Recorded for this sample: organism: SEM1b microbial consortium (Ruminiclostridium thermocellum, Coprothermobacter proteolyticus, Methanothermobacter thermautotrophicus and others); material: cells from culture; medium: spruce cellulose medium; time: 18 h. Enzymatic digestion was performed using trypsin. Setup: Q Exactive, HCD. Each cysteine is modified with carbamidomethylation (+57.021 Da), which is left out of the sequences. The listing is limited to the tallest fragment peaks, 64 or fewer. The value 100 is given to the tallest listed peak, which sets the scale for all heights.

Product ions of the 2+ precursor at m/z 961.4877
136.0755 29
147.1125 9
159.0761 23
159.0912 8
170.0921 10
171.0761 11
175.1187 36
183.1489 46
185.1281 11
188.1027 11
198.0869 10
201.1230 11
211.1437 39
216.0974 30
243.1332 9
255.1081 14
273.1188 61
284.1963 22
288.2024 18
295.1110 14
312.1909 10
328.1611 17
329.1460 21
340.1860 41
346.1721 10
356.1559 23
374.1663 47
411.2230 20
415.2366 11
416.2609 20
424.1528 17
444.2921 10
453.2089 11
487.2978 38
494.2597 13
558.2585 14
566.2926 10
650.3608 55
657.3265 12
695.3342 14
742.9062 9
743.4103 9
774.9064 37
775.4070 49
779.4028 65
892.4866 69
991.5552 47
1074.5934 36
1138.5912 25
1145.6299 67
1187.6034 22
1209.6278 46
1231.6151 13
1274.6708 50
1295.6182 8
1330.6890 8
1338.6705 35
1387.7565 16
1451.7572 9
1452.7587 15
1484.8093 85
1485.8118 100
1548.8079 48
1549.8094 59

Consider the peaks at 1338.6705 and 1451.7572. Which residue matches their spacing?
A gap of 113.0867 fits leucine or isoleucine (L/I), residue mass 113.0841.

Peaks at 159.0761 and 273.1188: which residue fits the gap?
The difference is 114.0427, which corresponds to asparagine (N), residue mass 114.0429.

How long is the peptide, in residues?
Residue count: 17.

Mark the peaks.
175.1187 is y1 +R | 288.2024 is y2 +L | 416.2609 is y3 +Q | 487.2978 is y4 +A | 650.3608 is y5 +Y | 779.4028 is y6 +E | 892.4866 is y7 +I | 991.5552 is y8 +V | 1138.5912 is y9 +M(+15.99) | 1209.6278 is y10 +A | 1338.6705 is y11 +E | 1451.7572 is y12 +L | 1548.8079 is y13 +P | 774.9064 is y13++ | 159.0761 is b2 +TG | 273.1188 is b3 +N | 374.1663 is b4 +T | 1074.5934 is y9-CH4SO | 1145.6299 is y10-CH4SO | 1274.6708 is y11-CH4SO | 1387.7565 is y12-CH4SO | 1484.8093 is y13-CH4SO | 742.9062 is y13-CH4SO++ | 255.1081 is b3-H2O | 356.1559 is b4-H2O | 453.2089 is b5-H2O | 566.2926 is b6-H2O | 695.3342 is b7-H2O | 346.1721 is a4 | 183.1489 is int PL-CO | 188.1027 is int NT-CO | 198.0869 is int NT-H2O | 211.1437 is int PL | 216.0974 is int NT | 243.1332 is int LE | 312.1909 is int TPL | 340.1860 is int PLE | 411.2230 is int PLEA | 558.2585 is int PLEAM(+15.99) | 657.3265 is int PLEAM(+15.99)V | 136.0755 is imm Y | 743.4103 is y13-CH4SO++ iso1 | 775.4070 is y13++ iso1 | 1452.7587 is y12 iso1 | 1485.8118 is y13-CH4SO iso1 | 1549.8094 is y13 iso1

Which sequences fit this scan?
1. TGNTPLEAM(+15.99)VIEYAQLR	99%

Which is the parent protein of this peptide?
Pyruvate carboxyltransferase (Cthe_3157, A3DK73, Acetivibrio thermocellus), residues 298 to 314.